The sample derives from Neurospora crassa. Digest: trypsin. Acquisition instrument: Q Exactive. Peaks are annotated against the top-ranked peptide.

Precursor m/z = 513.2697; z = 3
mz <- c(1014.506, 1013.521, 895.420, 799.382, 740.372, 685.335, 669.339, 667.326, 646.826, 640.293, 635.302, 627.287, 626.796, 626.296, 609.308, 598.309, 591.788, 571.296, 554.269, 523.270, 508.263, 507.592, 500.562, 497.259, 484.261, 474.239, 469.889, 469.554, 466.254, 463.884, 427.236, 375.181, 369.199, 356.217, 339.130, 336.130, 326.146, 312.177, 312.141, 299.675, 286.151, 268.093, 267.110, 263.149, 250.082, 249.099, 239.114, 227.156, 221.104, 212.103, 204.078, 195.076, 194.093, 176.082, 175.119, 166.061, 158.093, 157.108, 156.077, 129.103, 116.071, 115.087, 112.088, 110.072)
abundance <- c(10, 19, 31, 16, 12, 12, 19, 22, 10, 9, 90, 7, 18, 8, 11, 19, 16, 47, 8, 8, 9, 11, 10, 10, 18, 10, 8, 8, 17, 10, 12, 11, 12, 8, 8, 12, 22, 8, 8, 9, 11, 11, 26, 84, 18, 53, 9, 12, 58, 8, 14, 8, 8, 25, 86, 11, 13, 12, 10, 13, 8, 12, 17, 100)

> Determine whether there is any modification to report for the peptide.
No, none.

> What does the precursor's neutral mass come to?
Multiplying (m/z − 1.00728) by 3 gives a neutral mass of 1536.787 Da.

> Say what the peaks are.
175.119 → y1
263.149 → b4++
571.296 → y5
326.146 → internal-NNP
1013.521 → y9
484.261 → b8++
112.088 → immonium R-NH3
799.382 → y7
158.093 → y1-NH3
157.108 → b2++
427.236 → b7++
685.335 → y6
609.308 → b5-NH3
286.151 → y5++
507.592 → precursor-NH3+++
474.239 → y4
646.826 → b11++
508.263 → b4-NH3
554.269 → y5-NH3

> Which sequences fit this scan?
- RRPDTLNNPNNAR | firm, 99%